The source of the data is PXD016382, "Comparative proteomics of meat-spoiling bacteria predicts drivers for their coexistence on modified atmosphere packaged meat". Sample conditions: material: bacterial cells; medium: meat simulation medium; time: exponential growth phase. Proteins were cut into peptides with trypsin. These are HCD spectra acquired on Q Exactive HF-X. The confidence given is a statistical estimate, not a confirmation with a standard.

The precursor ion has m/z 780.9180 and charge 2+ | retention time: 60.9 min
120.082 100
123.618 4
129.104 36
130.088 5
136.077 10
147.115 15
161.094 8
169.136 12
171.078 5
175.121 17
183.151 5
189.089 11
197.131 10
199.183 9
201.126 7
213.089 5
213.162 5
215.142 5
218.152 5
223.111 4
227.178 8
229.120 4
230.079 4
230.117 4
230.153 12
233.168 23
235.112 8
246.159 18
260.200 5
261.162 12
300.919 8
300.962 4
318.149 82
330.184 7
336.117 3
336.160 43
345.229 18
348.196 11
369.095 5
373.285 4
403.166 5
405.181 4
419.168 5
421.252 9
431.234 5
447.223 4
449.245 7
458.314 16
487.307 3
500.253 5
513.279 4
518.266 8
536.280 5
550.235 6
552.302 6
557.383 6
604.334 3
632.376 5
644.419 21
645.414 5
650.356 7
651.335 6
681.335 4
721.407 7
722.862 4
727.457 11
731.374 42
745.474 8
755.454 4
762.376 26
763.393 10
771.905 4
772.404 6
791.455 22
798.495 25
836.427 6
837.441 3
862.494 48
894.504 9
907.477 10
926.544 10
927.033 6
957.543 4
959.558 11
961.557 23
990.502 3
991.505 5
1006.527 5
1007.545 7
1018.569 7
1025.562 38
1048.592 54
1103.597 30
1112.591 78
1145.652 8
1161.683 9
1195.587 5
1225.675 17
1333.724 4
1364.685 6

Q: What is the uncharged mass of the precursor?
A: 1559.821 Da = 2 × (m/z − 1.00728).

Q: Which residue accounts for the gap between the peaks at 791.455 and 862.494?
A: A gap of 71.039 fits alanine (A), residue mass 71.037.

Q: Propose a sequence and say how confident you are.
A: TSFLSYAM(ox)SVIVAR 99%

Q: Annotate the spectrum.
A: 120.082 [imm(F)] | 136.077 [imm(Y)] | 161.094 [a2] | 171.078 [b2-H2O] | 175.121 [y1] | 189.089 [b2] | 201.126 [internal LS] | 213.162 [internal VI] | 233.168 [internal FL-CO] | 235.112 [internal SF] | 246.159 [y2] | 261.162 [internal FL] | 318.149 [b3-H2O] | 330.184 [internal SFL-H2O] | 336.160 [b3] | 345.229 [y3] | 348.196 [internal SFL] | 421.252 [a4] | 431.234 [b4-H2O] | 449.245 [b4] | 458.314 [y4] | 513.279 [y9^2] | 518.266 [b5-H2O] | 536.280 [b5] | 557.383 [y5] | 604.334 [y11-H2O^2] | 644.419 [y6] | 681.335 [b6-H2O] | 727.457 [y7-CH4SO] | 772.404 [precursor-NH3^2] | 791.455 [y7] | 798.495 [y8-CH4SO] | 862.494 [y8] | 961.557 [y9-CH4SO] | 1007.545 [y9-H2O] | 1025.562 [y9] | 1048.592 [y10-CH4SO] | 1112.591 [y10] | 1161.683 [y11-CH4SO] | 1225.675 [y11]

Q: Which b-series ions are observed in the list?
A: b2, b3, b4 and b5.

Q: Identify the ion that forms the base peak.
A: The identity of the m/z 120.082 peak is imm(F): the immonium ion of phenylalanine.

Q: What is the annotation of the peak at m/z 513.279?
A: The signal at m/z 513.279 corresponds to y9^2, namely the last 9 residues (YAMSVIVAR), charge 2+.

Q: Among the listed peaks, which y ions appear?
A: y1, y2, y3, y4, y5, y6, y7, y8, y9, y10 and y11.